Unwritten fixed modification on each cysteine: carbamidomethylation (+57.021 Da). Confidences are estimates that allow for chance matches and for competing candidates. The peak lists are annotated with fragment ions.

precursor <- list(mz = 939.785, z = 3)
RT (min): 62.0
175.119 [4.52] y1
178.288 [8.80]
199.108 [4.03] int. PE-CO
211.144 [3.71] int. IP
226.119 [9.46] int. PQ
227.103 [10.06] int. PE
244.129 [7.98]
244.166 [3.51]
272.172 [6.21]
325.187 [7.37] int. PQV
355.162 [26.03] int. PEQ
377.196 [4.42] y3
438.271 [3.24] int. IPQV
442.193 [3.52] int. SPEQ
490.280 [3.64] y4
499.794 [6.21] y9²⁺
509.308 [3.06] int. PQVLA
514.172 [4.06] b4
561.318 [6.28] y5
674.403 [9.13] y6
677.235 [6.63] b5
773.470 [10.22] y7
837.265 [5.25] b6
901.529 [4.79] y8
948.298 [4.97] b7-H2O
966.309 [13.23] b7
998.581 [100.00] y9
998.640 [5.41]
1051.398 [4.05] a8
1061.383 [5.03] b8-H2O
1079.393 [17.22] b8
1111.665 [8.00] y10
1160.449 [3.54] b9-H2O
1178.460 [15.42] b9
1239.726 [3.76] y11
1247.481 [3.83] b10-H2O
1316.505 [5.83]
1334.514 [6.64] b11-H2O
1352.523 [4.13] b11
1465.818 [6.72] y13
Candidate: ECSHYCELVSSPEQIPQVLAIAMR
Probability: 99%
Calculated monoisotopic mass: 2816.3296 Da | Cleavages seen: 17 of 23 | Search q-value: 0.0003 | Protein's organism: Escherichia coli | Neutral mass: 2816.333 Da | Order taken from the database: E1-H4, P12-E13, A22-M23

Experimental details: The material is from Escherichia coli. Experimental condition: run type: fraction series; strain: K12; material: affinity pull-down eluate from cell lysate; genotype: SPA-tagged nusG; treatment: anti-FLAG pull-down, bait NusG; extract: sulfo-SDA crosslinked tryptic peptides, peptide size exclusion fraction; fraction: SEC fraction 07. The digesting enzyme was trypsin. MS instrument: Orbitrap Fusion Lumos.